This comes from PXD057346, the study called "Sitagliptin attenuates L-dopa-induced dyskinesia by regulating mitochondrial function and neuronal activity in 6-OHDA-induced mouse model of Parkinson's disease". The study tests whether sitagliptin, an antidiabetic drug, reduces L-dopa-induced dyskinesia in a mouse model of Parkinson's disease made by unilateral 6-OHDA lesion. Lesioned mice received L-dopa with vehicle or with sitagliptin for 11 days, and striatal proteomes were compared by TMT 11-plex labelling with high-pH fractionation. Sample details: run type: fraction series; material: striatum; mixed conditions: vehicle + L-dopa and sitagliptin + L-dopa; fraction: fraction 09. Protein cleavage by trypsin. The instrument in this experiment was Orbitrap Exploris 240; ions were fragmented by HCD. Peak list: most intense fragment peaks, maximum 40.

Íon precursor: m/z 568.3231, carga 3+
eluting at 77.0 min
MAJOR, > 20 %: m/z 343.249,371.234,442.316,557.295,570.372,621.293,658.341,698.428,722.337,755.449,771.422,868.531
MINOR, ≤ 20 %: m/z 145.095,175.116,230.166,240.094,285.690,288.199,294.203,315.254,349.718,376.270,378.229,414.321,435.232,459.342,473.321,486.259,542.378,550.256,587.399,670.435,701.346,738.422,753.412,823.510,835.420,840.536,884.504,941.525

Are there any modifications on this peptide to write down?
Yes, specifically a TMT 6/10/11-plex tag on the N-terminus and oxidation on M11.

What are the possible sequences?
[TMT6plex]-LVQQGLLTADM[Oxidation]LR 99%

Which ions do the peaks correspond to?
y1 175.12; y2 288.20; y3 435.23; y4 550.26; y5 621.29; y6 722.34; y7 835.42; b1 343.25; b2 442.32; b3 570.37; b4 698.43; b5 755.45; b6 868.53; y3-CH4SO 371.23; y4-CH4SO 486.26; y5-CH4SO 557.30; y6-CH4SO 658.34; y7-CH4SO 771.42; y8-CH4SO 884.50; y9-CH4SO 941.53; b5-NH3 738.42; a1 315.25; a2 414.32; a3 542.38; a4 670.44; a6 840.54; whole tag 230.17

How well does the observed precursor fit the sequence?
Theory gives m/z 568.3290; the error is then -10.3 ppm.

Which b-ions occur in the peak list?
b1, b2, b3, b4, b5 and b6.

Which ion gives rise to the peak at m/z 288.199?
m/z 288.199: y2, the last 2 residues (LR), charge 1+.